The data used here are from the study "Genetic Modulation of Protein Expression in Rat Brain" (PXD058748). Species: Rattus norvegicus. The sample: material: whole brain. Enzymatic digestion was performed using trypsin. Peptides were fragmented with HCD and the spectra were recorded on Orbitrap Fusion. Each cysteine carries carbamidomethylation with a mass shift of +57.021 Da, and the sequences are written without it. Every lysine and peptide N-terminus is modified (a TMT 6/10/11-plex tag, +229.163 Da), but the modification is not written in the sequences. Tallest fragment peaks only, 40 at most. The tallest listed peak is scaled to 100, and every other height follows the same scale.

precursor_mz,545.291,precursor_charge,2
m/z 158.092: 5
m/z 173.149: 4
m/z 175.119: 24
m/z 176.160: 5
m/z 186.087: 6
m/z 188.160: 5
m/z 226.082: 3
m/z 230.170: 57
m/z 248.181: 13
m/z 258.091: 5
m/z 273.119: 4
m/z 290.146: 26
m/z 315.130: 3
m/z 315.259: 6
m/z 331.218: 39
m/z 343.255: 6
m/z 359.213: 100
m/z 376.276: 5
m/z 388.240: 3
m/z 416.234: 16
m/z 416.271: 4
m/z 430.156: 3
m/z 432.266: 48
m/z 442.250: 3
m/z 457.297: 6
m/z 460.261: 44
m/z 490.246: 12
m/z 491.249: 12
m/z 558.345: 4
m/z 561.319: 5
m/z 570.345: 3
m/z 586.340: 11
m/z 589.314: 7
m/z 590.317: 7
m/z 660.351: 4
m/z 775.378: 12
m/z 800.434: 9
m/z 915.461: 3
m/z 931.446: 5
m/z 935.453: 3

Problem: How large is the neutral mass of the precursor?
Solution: Multiplying (m/z − 1.00728) by 2 gives a neutral mass of 1088.567 Da.

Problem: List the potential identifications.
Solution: LNEVDDR [strong]

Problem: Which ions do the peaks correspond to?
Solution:
158.092,y1-NH3
175.119,y1
230.170,intact tag
273.119,y2-NH3
290.146,y2
315.259,a1
343.255,b1
457.297,b2
558.345,a3
586.340,b3
800.434,b5
915.461,b6